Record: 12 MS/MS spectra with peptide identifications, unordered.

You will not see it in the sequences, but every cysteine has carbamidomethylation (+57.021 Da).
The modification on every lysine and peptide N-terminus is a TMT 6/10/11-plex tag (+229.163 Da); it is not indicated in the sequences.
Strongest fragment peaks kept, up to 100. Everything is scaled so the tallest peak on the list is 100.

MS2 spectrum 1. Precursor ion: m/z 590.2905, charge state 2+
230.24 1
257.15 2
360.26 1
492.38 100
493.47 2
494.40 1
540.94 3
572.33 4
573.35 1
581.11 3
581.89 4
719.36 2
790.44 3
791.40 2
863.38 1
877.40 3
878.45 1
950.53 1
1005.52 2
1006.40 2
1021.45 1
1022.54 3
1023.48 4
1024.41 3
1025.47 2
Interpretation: SCNQASQR, 90%
Explained peaks:
719.36	b_4
790.44	b_5
877.40	b_6
1005.52	b_7
572.33	y_5-NH3
791.40	b_5 13C
878.45	b_6 13C

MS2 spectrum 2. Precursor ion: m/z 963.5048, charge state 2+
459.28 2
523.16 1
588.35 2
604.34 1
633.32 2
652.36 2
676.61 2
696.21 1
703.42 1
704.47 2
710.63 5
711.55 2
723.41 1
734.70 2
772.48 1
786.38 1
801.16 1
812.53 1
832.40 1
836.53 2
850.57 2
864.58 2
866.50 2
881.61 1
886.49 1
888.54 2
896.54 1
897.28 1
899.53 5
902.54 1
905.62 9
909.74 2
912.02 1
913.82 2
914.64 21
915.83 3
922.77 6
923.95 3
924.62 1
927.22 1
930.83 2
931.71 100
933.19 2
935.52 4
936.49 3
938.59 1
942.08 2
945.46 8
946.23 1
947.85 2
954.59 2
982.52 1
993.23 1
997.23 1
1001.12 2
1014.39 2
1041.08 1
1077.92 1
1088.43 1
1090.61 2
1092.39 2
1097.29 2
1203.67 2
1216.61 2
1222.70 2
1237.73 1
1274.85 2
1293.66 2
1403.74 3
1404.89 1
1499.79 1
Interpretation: FQQAQEELAEM(ox)K, 90%
Explained peaks:
652.36	y_3
633.32	b_3
704.47	b_4
1274.85	b_9

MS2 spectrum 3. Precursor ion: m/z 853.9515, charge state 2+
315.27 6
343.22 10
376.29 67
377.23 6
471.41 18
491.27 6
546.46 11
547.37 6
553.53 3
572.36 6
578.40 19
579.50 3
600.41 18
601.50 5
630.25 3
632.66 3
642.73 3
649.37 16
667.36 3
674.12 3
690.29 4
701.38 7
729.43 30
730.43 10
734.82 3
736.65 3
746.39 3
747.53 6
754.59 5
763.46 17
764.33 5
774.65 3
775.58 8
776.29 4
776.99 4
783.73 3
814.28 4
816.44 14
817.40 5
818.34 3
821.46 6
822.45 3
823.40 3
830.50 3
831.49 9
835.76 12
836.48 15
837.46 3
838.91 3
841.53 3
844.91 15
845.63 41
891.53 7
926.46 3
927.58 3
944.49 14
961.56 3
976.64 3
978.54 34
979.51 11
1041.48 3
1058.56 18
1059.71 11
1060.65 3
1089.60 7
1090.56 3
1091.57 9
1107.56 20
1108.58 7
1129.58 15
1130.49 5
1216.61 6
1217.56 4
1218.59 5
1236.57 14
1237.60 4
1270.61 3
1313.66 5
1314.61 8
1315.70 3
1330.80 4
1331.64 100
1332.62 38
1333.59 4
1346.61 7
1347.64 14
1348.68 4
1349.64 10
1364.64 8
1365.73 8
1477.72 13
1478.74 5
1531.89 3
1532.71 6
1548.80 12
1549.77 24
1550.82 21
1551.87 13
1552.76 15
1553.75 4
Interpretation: LQEESQNASDK, 99%
Explained peaks:
376.29	y_1
491.27	y_2
578.40	y_3
649.37	y_4
763.46	y_5
891.53	y_6
978.54	y_7
1107.56	y_8
1236.57	y_9
1364.64	y_10
343.22	b_1
471.41	b_2
600.41	b_3
729.43	b_4
816.44	b_5
944.49	b_6
1058.56	b_7
1129.58	b_8
1216.61	b_9
1331.64	b_10
746.39	y_5-NH3
961.56	y_7-NH3
1089.60	y_8-H2O
1218.59	y_9-H2O
1346.61	y_10-H2O
1347.64	y_10-NH3
926.46	b_6-H2O
1041.48	b_7-NH3
1313.66	b_10-H2O
1314.61	b_10-NH3
315.27	a_1
572.36	a_3
701.38	a_4
844.91	prec-H2O++
377.23	y_1 13C
579.50	y_3 13C
601.50	b_3 13C
730.43	b_4 13C
764.33	y_5 13C
817.40	b_5 13C
979.51	y_7 13C
1059.71	b_7 13C
1108.58	y_8 13C
1130.49	b_8 13C
1217.56	b_9 13C
1237.60	y_9 13C
1315.70	b_10-NH3 13C
1332.62	b_10 13C
1348.68	y_10-NH3 13C
1365.73	y_10 13C

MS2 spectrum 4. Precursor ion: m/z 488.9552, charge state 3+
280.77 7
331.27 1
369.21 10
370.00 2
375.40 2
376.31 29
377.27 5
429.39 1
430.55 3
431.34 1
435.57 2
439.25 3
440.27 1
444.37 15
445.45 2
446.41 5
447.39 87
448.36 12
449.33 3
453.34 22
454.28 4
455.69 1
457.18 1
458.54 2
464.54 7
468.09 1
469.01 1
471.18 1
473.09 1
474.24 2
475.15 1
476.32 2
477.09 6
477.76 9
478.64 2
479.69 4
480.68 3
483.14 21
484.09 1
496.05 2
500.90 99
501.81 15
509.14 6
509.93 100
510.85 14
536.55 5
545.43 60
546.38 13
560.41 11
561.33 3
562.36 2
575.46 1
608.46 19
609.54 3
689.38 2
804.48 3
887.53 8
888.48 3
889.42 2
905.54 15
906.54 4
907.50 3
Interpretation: MTLNDTLAK, 99%
Explained peaks:
376.31	y_1
447.39	y_2
560.41	y_3
280.77	y_3++
689.38	b_4
804.48	b_5
905.54	b_6
453.34	b_6++
509.93	b_7++
545.43	b_8++
887.53	b_6-H2O
500.90	b_7-H2O++
444.37	b_2-H2O or b_6-H2O++
483.14	prec-H2O+++
377.27	y_1 13C
448.36	y_2 13C
561.33	y_3 13C
906.54	b_6 13C

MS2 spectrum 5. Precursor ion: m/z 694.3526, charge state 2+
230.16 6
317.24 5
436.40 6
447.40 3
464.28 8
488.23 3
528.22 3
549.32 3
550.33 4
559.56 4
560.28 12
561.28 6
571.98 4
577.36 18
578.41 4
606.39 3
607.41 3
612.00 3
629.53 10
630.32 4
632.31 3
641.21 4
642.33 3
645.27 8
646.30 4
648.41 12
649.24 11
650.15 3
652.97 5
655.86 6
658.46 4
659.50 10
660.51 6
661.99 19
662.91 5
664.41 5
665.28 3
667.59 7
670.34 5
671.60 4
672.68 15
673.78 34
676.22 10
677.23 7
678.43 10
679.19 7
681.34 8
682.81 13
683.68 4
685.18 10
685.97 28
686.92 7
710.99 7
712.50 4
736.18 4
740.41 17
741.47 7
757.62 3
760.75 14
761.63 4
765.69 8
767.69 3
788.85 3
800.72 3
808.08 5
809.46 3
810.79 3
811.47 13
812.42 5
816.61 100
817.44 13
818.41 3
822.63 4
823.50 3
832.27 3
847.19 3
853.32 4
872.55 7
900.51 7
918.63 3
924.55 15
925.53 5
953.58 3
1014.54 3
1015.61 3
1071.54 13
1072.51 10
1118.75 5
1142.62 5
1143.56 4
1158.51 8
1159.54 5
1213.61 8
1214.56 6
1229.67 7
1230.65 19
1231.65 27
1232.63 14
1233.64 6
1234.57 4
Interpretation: SFLYCNQAR, 99%
Explained peaks:
488.23	y_4
648.41	y_5
811.47	y_6
924.55	y_7
1071.54	y_8
317.24	b_1
464.28	b_2
577.36	b_3
740.41	b_4
900.51	b_5
1014.54	b_6
1142.62	b_7
1213.61	b_8
559.56	b_3-H2O
436.40	a_2
685.18	prec-H2O++
578.41	b_3 13C
741.47	b_4 13C
812.42	y_6 13C
925.53	y_7 13C
1072.51	y_8 13C
1143.56	b_7 13C
1214.56	b_8 13C

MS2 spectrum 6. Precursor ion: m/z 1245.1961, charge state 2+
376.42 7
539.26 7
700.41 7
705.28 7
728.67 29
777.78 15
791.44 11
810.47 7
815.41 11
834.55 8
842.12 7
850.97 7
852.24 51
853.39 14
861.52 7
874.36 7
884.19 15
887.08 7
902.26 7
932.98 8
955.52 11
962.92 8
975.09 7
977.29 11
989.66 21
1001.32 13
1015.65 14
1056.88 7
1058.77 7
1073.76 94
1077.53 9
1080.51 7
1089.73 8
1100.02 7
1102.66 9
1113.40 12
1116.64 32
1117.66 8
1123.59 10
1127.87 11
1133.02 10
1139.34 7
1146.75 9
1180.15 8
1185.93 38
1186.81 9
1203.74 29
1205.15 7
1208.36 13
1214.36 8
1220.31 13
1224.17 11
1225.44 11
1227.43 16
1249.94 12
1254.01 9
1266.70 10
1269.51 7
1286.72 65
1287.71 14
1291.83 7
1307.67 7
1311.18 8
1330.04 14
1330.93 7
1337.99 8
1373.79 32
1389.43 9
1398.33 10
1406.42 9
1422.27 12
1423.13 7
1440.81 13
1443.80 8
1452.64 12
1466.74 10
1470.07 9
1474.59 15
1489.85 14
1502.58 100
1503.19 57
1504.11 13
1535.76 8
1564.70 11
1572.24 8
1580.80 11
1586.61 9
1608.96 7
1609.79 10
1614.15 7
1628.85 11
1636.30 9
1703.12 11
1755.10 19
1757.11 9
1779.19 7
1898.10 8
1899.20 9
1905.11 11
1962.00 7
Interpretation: IGQSLSSLTSPAEQGVLSEK, 99%
Explained peaks:
376.42	y_1
861.52	y_6
989.66	y_7
1286.72	y_10
1373.79	y_11
1962.00	y_17
815.41	b_6
1015.65	b_8
1116.64	b_9
1203.74	b_10
1628.85	b_14
1898.10	b_17
700.41	a_5
1117.66	b_9 13C
1287.71	y_10 13C
1899.20	b_17 13C

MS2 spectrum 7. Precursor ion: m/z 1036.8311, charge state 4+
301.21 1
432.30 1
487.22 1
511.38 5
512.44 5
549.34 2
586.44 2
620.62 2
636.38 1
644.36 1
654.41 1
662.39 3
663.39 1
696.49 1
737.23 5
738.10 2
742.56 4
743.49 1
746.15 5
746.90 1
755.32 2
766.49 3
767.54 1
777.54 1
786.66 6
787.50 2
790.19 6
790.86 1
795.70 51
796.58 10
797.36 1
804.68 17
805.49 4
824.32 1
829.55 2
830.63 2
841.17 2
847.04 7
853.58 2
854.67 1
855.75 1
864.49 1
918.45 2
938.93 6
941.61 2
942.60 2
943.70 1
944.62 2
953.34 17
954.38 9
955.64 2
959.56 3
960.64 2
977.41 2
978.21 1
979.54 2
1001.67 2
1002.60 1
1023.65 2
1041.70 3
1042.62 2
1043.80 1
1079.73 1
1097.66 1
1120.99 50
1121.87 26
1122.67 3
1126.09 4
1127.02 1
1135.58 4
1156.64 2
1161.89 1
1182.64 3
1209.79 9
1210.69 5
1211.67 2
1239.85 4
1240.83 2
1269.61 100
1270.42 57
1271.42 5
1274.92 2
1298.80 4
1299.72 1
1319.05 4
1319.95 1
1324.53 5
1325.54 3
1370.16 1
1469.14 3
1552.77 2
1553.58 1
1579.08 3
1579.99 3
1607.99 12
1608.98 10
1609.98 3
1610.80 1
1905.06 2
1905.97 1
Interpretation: APLPSASTSPAPTTVPEAPGPLPSLPLEPSLLSGVVQALR, 99%
Explained peaks:
742.56	y_7
829.55	y_8
942.60	y_9
1239.85	y_12
620.62	y_12++
1579.08	y_15
790.19	y_15++
1120.99	y_22++
1269.61	y_25++
1319.05	y_26++
1552.77	y_31++
511.38	b_3
766.49	b_6
853.58	b_7
1041.70	b_9
1209.79	b_11
1607.99	b_15
804.68	b_15++
1905.06	b_18
953.34	b_18++
1023.65	b_9-H2O
795.70	b_15-H2O++
743.49	y_7 13C
767.54	b_6 13C
830.63	y_8 13C
854.67	b_7 13C
943.70	y_9 13C
1042.62	b_9 13C
1210.69	b_11 13C
1240.83	y_12 13C
1608.98	b_15 13C
1905.97	b_18 13C

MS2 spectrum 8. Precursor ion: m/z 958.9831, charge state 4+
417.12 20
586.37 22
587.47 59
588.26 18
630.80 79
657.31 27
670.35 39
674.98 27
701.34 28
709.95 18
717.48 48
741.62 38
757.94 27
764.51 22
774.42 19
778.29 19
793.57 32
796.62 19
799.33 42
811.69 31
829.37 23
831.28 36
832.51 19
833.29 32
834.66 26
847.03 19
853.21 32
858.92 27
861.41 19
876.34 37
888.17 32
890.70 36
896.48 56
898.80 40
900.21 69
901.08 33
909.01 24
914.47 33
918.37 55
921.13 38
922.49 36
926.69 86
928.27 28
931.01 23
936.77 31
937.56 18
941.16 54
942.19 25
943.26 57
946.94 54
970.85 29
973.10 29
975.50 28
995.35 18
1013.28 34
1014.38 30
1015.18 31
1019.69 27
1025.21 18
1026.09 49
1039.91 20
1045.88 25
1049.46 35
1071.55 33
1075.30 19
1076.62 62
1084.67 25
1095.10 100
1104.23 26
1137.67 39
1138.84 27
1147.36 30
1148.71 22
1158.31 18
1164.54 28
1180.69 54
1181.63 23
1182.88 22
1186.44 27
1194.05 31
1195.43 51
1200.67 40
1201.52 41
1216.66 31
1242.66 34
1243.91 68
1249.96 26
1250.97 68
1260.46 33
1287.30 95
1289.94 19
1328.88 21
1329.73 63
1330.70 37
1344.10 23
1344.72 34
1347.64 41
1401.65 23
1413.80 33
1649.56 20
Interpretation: ESSPSDDSIISPLSEDSQAEAEGVFVSPNKPR, 90%
Explained peaks:
1329.73	y_10
973.10	y_16++
1095.10	y_18++
1195.43	y_20++
1243.91	y_21++
1287.30	y_22++
1344.10	y_23++
1039.91	y_27+++
717.48	b_5
1147.36	b_9
1260.46	b_10
1347.64	b_11

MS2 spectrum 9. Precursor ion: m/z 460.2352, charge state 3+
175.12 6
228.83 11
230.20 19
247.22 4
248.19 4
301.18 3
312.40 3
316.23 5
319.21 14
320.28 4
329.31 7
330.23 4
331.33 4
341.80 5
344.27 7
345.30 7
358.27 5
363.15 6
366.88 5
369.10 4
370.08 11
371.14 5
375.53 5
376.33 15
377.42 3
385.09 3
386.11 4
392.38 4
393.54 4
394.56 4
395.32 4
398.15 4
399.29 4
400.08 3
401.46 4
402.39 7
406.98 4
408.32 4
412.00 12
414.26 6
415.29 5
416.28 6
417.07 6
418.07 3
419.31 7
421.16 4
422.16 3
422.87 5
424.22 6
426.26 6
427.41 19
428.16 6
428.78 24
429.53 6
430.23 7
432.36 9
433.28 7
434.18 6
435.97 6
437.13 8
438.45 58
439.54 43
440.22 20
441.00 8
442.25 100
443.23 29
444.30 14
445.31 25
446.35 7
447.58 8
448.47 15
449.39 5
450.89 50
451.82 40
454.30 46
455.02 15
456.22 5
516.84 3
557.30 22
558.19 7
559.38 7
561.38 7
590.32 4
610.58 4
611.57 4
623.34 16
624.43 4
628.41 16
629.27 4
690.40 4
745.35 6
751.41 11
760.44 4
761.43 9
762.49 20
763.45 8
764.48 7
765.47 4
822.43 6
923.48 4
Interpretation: TEYQATHGSR, 99%
Explained peaks:
175.12	y_1
319.21	y_3
228.83	y_4++
557.30	y_5
628.41	y_6
623.34	b_3
751.41	b_4
376.33	b_4++
822.43	b_5
412.00	b_5++
923.48	b_6
442.25	b_2-H2O
432.36	a_2
454.30	prec-H2O+++
443.23	b_2-H2O 13C
558.19	y_5 13C
624.43	b_3 13C
629.27	y_6 13C

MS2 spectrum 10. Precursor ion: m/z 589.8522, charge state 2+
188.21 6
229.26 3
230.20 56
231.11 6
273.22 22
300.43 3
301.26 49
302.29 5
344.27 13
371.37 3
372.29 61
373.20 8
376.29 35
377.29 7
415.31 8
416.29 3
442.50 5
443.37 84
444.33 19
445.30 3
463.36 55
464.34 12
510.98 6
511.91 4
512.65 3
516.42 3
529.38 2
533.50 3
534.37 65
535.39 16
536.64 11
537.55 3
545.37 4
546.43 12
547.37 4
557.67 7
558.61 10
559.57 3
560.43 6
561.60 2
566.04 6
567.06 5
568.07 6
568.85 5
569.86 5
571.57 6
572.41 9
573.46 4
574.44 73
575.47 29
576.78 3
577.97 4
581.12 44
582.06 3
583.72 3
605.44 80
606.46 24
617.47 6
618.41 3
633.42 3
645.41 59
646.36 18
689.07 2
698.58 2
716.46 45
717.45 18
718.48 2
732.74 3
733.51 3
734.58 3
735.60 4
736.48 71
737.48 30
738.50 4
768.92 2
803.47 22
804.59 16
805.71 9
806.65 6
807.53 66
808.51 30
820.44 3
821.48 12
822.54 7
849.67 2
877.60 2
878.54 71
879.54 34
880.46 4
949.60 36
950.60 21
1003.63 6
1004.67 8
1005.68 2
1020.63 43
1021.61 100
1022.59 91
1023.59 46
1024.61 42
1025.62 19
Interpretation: AAAMAASK, 99%
Explained peaks:
376.29	y_1
463.36	y_2
534.37	y_3
605.44	y_4
736.48	y_5
807.53	y_6
878.54	y_7
301.26	b_1
372.29	b_2
443.37	b_3
574.44	b_4
645.41	b_5
716.46	b_6
803.47	b_7
516.42	y_3-H2O
273.22	a_1
344.27	a_2
415.31	a_3
546.43	a_4
581.12	prec-H2O++
373.20	b_2 13C
377.29	y_1 13C
444.33	b_3 13C
464.34	y_2 13C
535.39	y_3 13C
575.47	b_4 13C
606.46	y_4 13C
646.36	b_5 13C
717.45	b_6 13C
737.48	y_5 13C
808.51	y_6 13C
879.54	y_7 13C

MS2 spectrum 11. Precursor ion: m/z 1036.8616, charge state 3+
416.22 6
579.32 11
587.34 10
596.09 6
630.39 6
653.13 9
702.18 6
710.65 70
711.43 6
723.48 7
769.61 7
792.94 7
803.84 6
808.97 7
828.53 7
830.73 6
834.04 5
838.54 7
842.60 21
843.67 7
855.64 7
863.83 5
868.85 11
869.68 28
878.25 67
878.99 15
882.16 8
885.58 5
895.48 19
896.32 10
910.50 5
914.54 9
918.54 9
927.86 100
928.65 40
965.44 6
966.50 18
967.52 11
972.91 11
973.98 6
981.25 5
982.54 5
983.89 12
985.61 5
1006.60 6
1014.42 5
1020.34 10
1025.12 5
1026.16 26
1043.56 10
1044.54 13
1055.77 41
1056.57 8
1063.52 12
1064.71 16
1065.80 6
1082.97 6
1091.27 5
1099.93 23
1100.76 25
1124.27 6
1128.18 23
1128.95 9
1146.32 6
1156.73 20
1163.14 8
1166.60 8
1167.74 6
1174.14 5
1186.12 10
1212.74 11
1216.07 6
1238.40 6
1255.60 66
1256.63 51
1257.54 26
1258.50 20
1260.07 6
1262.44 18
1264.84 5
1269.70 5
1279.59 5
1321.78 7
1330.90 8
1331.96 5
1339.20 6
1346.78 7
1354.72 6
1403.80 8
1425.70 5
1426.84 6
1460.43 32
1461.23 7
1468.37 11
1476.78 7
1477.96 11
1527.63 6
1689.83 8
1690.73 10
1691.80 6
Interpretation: ELDKVFNDYTAVPDLYFENAMR, 90%
Explained peaks:
1255.60	y_10
1354.72	y_11
1425.70	y_12
1689.83	y_14
1082.97	y_18++
587.34	b_3
653.13	b_7++
710.65	b_8++
842.60	b_10++
878.25	b_11++
927.86	b_12++
918.54	b_12-H2O++
1043.56	y_8 or b_5
1256.63	y_10 13C
1426.84	y_12 13C
1690.73	y_14 13C

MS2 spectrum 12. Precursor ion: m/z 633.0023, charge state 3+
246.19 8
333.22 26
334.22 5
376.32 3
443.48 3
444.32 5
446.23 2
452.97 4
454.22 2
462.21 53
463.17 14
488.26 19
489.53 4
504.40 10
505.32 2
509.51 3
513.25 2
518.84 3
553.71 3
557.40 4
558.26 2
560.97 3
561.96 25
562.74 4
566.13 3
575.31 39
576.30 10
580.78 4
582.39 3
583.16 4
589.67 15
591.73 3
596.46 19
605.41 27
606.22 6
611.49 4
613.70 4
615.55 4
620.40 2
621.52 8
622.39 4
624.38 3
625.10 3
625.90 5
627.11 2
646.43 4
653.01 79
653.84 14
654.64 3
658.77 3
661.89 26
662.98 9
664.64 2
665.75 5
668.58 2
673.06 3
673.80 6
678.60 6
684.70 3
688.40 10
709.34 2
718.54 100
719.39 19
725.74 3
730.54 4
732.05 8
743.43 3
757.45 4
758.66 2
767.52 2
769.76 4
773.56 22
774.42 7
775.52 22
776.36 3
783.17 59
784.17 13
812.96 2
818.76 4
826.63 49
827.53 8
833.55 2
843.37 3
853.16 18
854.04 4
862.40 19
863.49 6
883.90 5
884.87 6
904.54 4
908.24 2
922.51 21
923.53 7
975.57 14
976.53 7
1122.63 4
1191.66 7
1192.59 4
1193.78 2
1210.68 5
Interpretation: LMDGSEIFSLLESAR, 99%
Explained peaks:
246.19	y_2
333.22	y_3
462.21	y_4
575.31	y_5
688.40	y_6
775.52	y_7
922.51	y_8
862.40	b_6
975.57	b_7
488.26	b_7++
1122.63	b_8
561.96	b_8++
605.41	b_9++
661.89	b_10++
718.54	b_11++
783.17	b_12++
826.63	b_13++
1191.66	b_9-H2O
596.46	b_9-H2O++
653.01	b_10-H2O++
853.16	b_14-H2O++
463.17	y_4 13C
576.30	y_5 13C
776.36	y_7 13C
863.49	b_6 13C
923.53	y_8 13C
976.53	b_7 13C
1192.59	b_9-H2O 13C

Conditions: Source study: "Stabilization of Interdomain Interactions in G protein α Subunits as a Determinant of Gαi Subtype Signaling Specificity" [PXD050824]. This sample is of Homo sapiens origin. On-bead tryptic digestion of proximity-labeled proteins, TMT 11-plex labeling, high-pH reversed-phase fractionation into eight fractions; nanoLC C18 50 cm, Orbitrap Fusion with multinotch SPS-MS3 quantitation. Digested with trypsin. Instrument: Orbitrap Fusion (fragmentation by CID). Fragment m/z values are accurate only to about 0.5.